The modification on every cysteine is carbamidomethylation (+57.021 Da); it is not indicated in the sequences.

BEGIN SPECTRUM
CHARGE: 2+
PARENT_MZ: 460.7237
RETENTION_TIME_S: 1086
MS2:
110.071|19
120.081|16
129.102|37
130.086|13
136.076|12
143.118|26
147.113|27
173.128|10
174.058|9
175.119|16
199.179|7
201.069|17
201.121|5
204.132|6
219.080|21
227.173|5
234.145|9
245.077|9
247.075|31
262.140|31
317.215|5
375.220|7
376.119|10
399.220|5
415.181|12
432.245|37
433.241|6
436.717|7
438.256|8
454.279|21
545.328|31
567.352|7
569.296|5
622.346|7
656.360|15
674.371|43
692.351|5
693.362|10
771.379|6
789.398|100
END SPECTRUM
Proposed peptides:
- MDELGIDK - secure, 99%
Molecular formula: C38H65N9O15S
Monoisotopic mass: 919.4321 Da
Precursor mass error: +0.8 ppm
Explained intensity: 63%
Bonds covered: 7 of 7
Order not fixed by the main ion series: none
Explained peaks:
m/z 147.113: y1
m/z 262.140: y2
m/z 375.220: y3
m/z 432.245: y4
m/z 545.328: y5
m/z 674.371: y6
m/z 789.398: y7
m/z 247.075: b2
m/z 376.119: b3
m/z 129.102: y1-H2O
m/z 130.086: y1-NH3
m/z 656.360: y6-H2O
m/z 219.080: a2
m/z 245.077: int. DE
m/z 415.181: int. DELG

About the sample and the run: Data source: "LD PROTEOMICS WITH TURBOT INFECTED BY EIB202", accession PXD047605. The sample was taken from Scophthalmus maximus. Recorded for this sample: material: liver lipid droplets; time: 48 hours post-injection; treatment: PBS injection (control). Proteins were subjected to digestion with trypsin. Setup: Q Exactive HF, HCD.